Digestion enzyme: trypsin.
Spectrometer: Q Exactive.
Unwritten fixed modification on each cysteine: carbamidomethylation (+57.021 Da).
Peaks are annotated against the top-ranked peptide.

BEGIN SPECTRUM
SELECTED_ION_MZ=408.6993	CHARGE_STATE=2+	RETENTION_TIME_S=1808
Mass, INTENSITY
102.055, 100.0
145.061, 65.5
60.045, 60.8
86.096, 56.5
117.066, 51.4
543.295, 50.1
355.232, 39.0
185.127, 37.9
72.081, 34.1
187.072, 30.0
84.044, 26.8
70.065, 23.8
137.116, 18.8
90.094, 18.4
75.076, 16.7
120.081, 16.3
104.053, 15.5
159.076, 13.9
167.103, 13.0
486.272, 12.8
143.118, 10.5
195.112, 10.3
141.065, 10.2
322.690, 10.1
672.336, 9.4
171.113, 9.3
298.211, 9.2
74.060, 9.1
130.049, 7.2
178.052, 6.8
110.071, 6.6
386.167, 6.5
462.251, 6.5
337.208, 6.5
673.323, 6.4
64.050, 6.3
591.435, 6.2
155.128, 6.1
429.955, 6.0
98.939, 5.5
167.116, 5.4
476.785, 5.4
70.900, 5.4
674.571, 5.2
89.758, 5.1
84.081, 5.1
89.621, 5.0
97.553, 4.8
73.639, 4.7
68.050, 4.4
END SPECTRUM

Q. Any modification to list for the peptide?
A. Reportable modification: yes; a heavy SILAC label on R8.

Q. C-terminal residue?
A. The residue is arginine (R).

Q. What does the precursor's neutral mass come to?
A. Taking the proton mass 1.00728 off the m/z and then multiplying by 2 gives 815.384 Da.

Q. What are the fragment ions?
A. 60.045 = a1, 84.044 = imm E-H2O, 86.096 = imm L/I, 102.055 = imm E, 104.053 = imm M, 117.066 = a2, 143.118 = internal GI-CO, 145.061 = b2, 159.076 = internal GE-CO, 167.116 = y1-H2O, 171.113 = internal GI, 185.127 = y1, 187.072 = internal GE, 298.211 = y2, 355.232 = y3, 486.272 = y4, 543.295 = y5, 672.336 = y6

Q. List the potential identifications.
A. SGEGMGIR(+10.01)
Assignment confidence: firm
Alternatives: n/a

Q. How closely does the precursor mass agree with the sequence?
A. The expected m/z is 408.6990, making the error +0.7 ppm.

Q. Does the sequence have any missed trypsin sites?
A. Missed cleavages: none.

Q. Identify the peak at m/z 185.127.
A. The ion observed at m/z 185.127 is y1. It represents the last residue (R), charge 1+.